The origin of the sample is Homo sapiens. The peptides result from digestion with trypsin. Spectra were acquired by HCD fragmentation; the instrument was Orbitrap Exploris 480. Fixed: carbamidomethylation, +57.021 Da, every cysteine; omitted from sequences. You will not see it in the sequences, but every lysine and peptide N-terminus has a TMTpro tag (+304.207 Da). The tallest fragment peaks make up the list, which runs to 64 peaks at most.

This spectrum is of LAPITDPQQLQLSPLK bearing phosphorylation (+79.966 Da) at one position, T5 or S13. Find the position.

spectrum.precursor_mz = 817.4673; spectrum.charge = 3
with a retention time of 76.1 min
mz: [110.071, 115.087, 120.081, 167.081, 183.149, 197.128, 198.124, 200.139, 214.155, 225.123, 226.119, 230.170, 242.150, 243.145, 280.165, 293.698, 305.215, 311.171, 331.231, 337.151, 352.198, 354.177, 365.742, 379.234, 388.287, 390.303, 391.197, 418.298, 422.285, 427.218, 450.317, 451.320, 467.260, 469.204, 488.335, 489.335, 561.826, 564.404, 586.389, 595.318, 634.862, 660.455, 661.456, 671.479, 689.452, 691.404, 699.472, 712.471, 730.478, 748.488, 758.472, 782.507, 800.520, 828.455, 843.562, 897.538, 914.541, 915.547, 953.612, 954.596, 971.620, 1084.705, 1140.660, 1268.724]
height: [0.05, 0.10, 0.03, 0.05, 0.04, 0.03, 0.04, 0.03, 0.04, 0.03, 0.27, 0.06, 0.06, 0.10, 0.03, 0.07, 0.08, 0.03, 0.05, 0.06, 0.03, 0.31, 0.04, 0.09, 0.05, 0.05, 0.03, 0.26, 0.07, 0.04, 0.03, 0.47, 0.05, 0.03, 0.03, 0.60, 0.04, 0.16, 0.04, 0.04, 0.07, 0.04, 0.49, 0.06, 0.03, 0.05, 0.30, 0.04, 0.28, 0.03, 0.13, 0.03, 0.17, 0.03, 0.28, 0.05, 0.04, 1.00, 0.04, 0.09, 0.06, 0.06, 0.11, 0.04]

S13 is the modified position, so the peptide reads LAPITDPQQLQLS[+79.9663]PLK. b5 at 800.520, b6 at 915.547 and b8 at 1140.660 can be matched with the modification on S13, but not with it on T5.

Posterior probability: 0.99
Ions assigned: 198.124 [internal PQ-CO] | 214.155 [internal QL-CO] | 226.119 [internal PQ] | 242.150 [internal QL] | 305.215 [intact tag] | 331.231 [y3 2+] | 354.177 [internal PQQ] | 365.742 [y4-H3PO4 2+] | 390.303 [a1] | 418.298 [b1] | 422.285 [y5-H3PO4 2+] | 427.218 [internal PITD] | 451.320 [y1] | 467.260 [internal PQQL] | 469.204 [internal DPQQ] | 489.335 [b2] | 564.404 [y2] | 586.389 [b3] | 595.318 [internal PQQLQ] | 661.456 [y3] | 671.479 [a4] | 699.472 [b4] | 730.478 [y4-H3PO4] | 782.507 [b5-H2O] | 800.520 [b5] | 828.455 [y4] | 843.562 [y5-H3PO4] | 897.538 [b6-H2O] | 915.547 [b6] | 971.620 [y6-H3PO4] | 1084.705 [y7-H3PO4] | 1140.660 [b8] | 1268.724 [b9]